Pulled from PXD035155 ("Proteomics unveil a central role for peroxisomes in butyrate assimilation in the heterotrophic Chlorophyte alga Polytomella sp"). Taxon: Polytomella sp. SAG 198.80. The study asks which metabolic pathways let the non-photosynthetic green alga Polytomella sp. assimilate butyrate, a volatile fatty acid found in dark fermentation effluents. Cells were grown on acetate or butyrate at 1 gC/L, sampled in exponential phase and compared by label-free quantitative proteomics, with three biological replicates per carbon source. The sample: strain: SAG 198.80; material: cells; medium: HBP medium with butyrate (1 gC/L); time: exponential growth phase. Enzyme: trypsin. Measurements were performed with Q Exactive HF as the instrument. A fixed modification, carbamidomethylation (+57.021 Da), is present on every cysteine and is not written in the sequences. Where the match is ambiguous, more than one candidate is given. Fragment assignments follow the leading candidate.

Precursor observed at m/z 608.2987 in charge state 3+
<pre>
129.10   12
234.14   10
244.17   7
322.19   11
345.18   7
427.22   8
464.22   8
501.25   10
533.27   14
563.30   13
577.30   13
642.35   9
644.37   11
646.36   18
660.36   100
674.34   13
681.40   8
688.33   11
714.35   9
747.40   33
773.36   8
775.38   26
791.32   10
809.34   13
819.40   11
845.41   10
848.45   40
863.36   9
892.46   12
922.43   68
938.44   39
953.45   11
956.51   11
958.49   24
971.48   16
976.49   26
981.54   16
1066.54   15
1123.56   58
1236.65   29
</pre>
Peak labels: [(234.14, "y2"), (563.30, "y5"), (660.36, "y6"), (775.38, "y7"), (938.44, "y8"), (1066.54, "y9"), (1123.56, "y10"), (1236.65, "y11"), (819.40, "y15++"), (129.10, "y1-H2O"), (345.18, "y3-H2O"), (642.35, "y6-H2O"), (674.34, "y12-NH3++"), (464.22, "int GKYD")]
Rank 1: ANSDAQLGKYDPSIESK
How sure: firm
PTMs: none | Calculated monoisotopic mass: 1821.8745 Da | Error: -0.1 ppm | Share of listed intensity explained: 45% | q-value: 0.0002 | Order taken from the database: A1-N2, S3-Q6, S13-E15, S16-K17